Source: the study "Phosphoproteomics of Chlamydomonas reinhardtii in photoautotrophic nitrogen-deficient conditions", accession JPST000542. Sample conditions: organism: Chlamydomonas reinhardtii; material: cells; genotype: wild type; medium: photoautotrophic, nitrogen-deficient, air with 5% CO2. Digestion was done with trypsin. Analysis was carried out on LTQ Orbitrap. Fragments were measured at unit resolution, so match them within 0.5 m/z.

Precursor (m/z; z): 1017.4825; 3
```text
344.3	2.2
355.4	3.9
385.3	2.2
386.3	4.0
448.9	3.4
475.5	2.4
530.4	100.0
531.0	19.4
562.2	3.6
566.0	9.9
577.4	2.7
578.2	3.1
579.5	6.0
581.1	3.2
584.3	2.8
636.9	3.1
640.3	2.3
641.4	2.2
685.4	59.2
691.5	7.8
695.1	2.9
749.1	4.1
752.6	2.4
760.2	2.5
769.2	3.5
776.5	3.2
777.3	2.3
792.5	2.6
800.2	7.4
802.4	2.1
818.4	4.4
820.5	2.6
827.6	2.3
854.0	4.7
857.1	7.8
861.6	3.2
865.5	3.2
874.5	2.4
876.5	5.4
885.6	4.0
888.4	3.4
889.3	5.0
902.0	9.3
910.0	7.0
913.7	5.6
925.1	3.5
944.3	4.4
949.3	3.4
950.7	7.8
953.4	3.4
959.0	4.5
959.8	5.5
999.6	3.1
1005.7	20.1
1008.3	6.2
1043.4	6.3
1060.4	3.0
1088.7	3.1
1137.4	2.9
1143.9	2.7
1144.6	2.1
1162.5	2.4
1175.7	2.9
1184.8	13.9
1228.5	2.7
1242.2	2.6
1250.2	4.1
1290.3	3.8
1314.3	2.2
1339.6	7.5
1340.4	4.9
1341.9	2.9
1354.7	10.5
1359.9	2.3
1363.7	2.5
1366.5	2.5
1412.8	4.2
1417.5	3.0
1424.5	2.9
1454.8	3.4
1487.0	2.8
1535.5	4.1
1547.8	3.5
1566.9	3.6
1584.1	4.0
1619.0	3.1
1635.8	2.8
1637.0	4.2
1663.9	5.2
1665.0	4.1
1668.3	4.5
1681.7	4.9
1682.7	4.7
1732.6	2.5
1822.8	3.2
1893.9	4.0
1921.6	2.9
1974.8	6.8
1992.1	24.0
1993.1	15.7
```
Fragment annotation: 386.3 (y4) | 865.5 (y8) | 530.4 (y10++ +PP) | 685.4 (y14++) | 857.1 (y18++) | 1184.8 (y23++) | 1412.8 (y27++) | 584.3 (b5) | 1681.7 (b15) | 1992.1 (b19) | 1314.3 (y26-H3PO4++) | 792.5 (b15-H3PO4++) | 1822.8 (b18-H3PO4) | 1893.9 (b19-H3PO4) | 566.0 (y11++ or y18-H2O+++) | 1682.7 (b15 13C) | 1993.1 (b19 13C)
Sequence: ILVEEVS[+79.9663]DDEEGGTQPAAAPPPRPEPAAK, very strong, 98%
PTMs: phosphorylation on S7 | Monoisotopic mass: 3049.4281 Da | Precursor mass error: -0.8 ppm | Backbone bonds with an ion: 8 of 28 | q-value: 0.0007 | Stretches of unproven order: V3-E5, S7-E11, G12-Q15, P16-A19, P22-E25, P26-K29